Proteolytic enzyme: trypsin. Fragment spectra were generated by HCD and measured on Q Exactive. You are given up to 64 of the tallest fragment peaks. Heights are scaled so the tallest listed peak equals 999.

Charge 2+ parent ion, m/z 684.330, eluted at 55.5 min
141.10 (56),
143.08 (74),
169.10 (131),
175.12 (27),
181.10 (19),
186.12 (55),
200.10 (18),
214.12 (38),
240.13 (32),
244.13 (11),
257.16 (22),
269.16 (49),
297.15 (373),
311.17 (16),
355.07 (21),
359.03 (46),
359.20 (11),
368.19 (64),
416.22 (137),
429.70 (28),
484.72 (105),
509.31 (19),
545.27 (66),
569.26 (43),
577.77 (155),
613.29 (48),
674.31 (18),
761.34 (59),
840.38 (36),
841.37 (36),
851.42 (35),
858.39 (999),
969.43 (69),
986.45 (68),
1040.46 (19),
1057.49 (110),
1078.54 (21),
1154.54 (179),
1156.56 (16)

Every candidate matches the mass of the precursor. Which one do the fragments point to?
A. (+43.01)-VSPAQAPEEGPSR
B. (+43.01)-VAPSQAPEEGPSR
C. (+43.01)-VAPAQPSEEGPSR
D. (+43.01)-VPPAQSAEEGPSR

C, which is (+43.01)-VAPAQPSEEGPSR. Compare the matched b and y ions: 7 for A, 12 for B, 16 for C and 8 for D.

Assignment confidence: probable, 85%
Peak labels:
int(AP-CO): 141.10
b(1): 143.08
int(AP): 169.10
y(1): 175.12
a(2): 186.12
int(AQ): 200.10
b(2): 214.12
int(APA): 240.13
int(PAQ): 297.15
b(3): 311.17
y(3): 359.20
int(APAQ): 368.19
y(4): 416.22
y(8)^2: 429.70
y(9)-H2O^2: 484.72
y(5): 545.27
y(11)-NH3^2: 569.26
y(11)^2: 577.77
y(12)^2: 613.29
y(6): 674.31
y(7): 761.34
y(8)-H2O: 840.38
y(8)-NH3: 841.37
y(8): 858.39
y(9)-NH3: 969.43
y(9): 986.45
y(10)-NH3: 1040.46
y(10): 1057.49
y(11): 1154.54